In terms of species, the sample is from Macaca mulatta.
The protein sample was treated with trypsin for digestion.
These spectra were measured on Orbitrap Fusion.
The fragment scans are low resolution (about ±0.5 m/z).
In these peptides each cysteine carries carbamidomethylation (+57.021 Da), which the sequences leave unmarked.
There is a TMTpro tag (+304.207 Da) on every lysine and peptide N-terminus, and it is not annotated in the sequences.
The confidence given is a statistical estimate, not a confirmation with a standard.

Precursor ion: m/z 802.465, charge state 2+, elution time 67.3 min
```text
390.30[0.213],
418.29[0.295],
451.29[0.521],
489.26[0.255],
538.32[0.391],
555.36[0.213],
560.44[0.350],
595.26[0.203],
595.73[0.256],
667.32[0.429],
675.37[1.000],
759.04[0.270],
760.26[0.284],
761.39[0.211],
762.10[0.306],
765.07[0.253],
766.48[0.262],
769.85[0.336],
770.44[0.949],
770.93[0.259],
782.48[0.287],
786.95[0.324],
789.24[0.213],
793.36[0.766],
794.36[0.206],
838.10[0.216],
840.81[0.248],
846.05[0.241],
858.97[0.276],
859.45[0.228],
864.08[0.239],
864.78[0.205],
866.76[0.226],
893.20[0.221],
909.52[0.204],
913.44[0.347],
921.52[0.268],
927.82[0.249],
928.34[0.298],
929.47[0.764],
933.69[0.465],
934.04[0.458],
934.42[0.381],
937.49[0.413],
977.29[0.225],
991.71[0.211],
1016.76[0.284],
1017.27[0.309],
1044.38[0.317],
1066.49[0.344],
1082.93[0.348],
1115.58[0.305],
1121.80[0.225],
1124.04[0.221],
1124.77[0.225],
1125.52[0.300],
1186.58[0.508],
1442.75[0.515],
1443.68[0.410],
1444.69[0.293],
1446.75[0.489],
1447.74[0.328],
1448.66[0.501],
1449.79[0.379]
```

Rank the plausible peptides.
LAADYVESK
Match confidence: 99%

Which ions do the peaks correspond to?
mz,ion
675.37,b4
793.36,precursor-H2O^2
929.47,y5
451.29,y1
1186.58,y8
667.32,y3
937.49,b6
538.32,y2
560.44,b3
1066.49,b7
1044.38,y6
1115.58,y7
1125.52,a8
418.29,b1
766.48,y4
489.26,b2
390.30,a1
909.52,a6

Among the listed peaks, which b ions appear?
b1, b2, b3, b4, b6 and b7.

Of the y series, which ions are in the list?
y1, y2, y3, y4, y5, y6, y7 and y8.